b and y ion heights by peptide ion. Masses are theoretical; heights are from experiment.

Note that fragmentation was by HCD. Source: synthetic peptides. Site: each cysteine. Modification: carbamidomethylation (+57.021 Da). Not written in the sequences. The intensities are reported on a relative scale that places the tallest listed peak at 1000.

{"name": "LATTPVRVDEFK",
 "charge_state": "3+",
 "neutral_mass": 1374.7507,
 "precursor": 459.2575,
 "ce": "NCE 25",
 "ms2": [[596.322,1000,"y10^2+"],[631.841,592,"y11^2+"],[495.274,267,"y8^2+"],[185.128,188,"b2"],[294.181,125,"y2"],[545.798,119,"y9^2+"],[989.541,50,"y8"],[147.113,37,"y1"],[423.224,24,"y3"],[286.176,15,"b3"],[637.319,5,"y5"],[615.330,3,"b11^2+"],[387.224,2,"b4"],[397.214,2,"y6^2+"],[793.420,2,"y6"],[446.748,2,"y7^2+"],[370.227,2,"b7^2+"],[1090.589,2,"y9"],[538.251,2,"y4"]]}

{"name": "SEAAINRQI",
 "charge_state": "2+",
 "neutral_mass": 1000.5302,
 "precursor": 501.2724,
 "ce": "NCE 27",
 "ms2": [[785.463,1000,"y7"],[217.082,998,"b2"],[643.389,628,"y5"],[530.305,615,"y4"],[288.119,591,"b3"],[714.426,579,"y6"],[359.156,293,"b4"],[416.262,73,"y3"],[322.198,51,"y5^2+"],[742.384,51,"b7"],[393.235,49,"y7^2+"],[870.443,38,"b8"],[472.240,29,"b5"],[132.102,25,"y1"],[435.725,17,"b8^2+"],[260.160,16,"y2"],[357.716,14,"y6^2+"],[371.696,11,"b7^2+"],[914.505,9,"y8"],[457.756,6,"y8^2+"],[586.283,2,"b6"]]}

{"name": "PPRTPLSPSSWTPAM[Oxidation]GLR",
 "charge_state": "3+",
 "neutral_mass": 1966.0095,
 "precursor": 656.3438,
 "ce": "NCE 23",
 "ms2": [[660.350,1000,"y6"],[654.341,921,"b12^2+"],[761.397,348,"y7"],[603.817,291,"b11^2+"],[609.800,281,"y11^2+"],[330.679,252,"y6^2+"],[510.777,189,"b10^2+"],[749.430,167,"b7"],[381.202,129,"y7^2+"],[467.261,122,"b9^2+"],[947.477,117,"y8"],[375.219,85,"b7^2+"],[423.745,62,"b8^2+"],[1020.547,60,"b10"],[662.398,58,"b6"],[1034.509,55,"y9"],[653.316,52,"y12^2+"],[1307.674,50,"b12"],[1206.627,47,"b11"],[935.486,46,"y17^2+"],[933.515,42,"b9"],[474.242,39,"y8^2+"],[1121.541,38,"y10"],[1218.594,23,"y11"],[517.758,20,"y9^2+"],[563.297,19,"y5"],[331.703,12,"b6^2+"],[175.119,11,"y1"],[738.386,10,"b14^2+"],[345.224,10,"y3"],[811.903,7,"b15^2+"],[492.260,7,"y4"]]}

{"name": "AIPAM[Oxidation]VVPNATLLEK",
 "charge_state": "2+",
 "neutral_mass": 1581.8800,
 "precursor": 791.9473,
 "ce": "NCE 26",
 "ms2": [[699.887,1000,"y13^2+"],[885.504,249,"y8"],[984.572,74,"y9"],[1083.641,46,"y10"],[615.842,27,"y11^2+"],[1230.676,24,"y11"],[698.391,18,"b7"],[1398.766,16,"y13"],[599.322,14,"b6"],[185.128,10,"b2"],[756.429,9,"y14^2+"],[276.155,9,"y2"],[389.239,9,"y3"],[1301.713,9,"y12"],[282.181,7,"b3"],[500.254,7,"b5"],[651.360,7,"y12^2+"],[502.324,7,"y4"],[147.113,6,"y1"],[603.371,4,"y5"],[788.451,2,"y7"],[674.408,2,"y6"],[353.218,2,"b4"],[1194.655,2,"b12"]]}

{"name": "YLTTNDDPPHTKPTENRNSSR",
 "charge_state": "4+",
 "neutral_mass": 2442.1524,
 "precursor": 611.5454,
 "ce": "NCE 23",
 "ms2": [[723.009,1000,"y19^3+"],[540.945,802,"y14^3+"],[689.326,219,"y18^3+"],[277.155,199,"b2"],[655.644,143,"y17^3+"],[810.914,108,"y14^2+"],[823.347,70,"b7"],[760.704,55,"y20^3+"],[617.630,40,"y16^3+"],[579.287,39,"y15^3+"],[378.202,36,"b3"],[508.594,22,"y13^3+"],[476.243,20,"y12^3+"],[367.189,19,"y6^2+"],[708.320,16,"b6"],[645.331,15,"y11^2+"],[530.760,13,"y9^2+"],[593.293,11,"b5"],[762.387,10,"y13^2+"],[868.427,10,"y15^2+"],[713.861,8,"y12^2+"],[594.808,7,"y10^2+"],[925.941,6,"y16^2+"],[982.962,6,"y17^2+"]]}